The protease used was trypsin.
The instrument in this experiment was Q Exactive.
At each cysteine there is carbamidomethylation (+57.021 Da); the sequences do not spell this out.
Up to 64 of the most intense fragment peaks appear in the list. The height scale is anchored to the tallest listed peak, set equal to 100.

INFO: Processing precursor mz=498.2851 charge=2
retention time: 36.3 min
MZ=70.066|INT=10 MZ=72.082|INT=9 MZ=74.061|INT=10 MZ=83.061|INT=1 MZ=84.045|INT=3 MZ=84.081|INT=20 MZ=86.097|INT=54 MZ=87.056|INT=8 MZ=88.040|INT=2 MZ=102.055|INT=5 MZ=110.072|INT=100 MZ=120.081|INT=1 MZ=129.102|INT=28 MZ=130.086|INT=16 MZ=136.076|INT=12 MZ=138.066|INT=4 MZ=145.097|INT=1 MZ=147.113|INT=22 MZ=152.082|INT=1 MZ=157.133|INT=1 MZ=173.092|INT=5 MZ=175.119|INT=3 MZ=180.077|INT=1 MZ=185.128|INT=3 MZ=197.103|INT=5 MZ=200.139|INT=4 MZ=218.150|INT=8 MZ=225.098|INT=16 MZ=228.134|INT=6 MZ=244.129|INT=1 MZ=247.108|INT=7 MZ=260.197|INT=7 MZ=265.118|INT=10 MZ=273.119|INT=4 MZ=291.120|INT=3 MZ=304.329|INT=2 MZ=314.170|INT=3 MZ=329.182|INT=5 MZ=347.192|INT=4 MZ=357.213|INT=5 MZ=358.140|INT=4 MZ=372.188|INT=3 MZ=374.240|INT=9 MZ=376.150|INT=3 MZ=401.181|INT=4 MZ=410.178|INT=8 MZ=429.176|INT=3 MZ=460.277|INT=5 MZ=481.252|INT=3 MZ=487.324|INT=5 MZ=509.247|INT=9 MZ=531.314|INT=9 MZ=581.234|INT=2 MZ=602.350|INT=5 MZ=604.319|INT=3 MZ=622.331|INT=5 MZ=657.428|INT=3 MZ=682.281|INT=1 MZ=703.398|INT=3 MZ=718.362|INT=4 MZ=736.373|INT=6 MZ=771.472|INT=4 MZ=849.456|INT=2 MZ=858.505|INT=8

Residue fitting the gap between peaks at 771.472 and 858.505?
A residue mass of 87.032, that of serine (S), matches the observed gap of 87.033.

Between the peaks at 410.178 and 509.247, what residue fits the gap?
A gap of 99.069 fits valine (V), residue mass 99.068.

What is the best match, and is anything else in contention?
HSNAVLNLK
ID confidence: confident

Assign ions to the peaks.
72.08 -> V immonium, 84.08 -> K-NH3 immonium, 86.10 -> L/I immonium, 87.06 -> N immonium, 110.07 -> H immonium, 129.10 -> y1-H2O, 130.09 -> y1-NH3, 147.11 -> y1, 197.10 -> a2, 200.14 -> LN-CO internal, 225.10 -> b2, 228.13 -> LN internal, 260.20 -> y2, 273.12 -> SNA internal, 357.21 -> y3-NH3, 372.19 -> SNAV internal, 374.24 -> y3, 410.18 -> b4, 481.25 -> a5, 487.32 -> y4, 509.25 -> b5, 604.32 -> b6-H2O, 622.33 -> b6, 657.43 -> y6, 718.36 -> b7-H2O, 736.37 -> b7, 771.47 -> y7, 849.46 -> b8, 858.51 -> y8

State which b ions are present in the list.
b2, b4, b5, b6, b7 and b8.

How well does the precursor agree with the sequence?
The error is -0.3 ppm relative to the theoretical m/z of 498.2853.

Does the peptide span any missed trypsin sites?
Zero missed sites.

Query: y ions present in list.
y1, y2, y3, y4, y6, y7 and y8.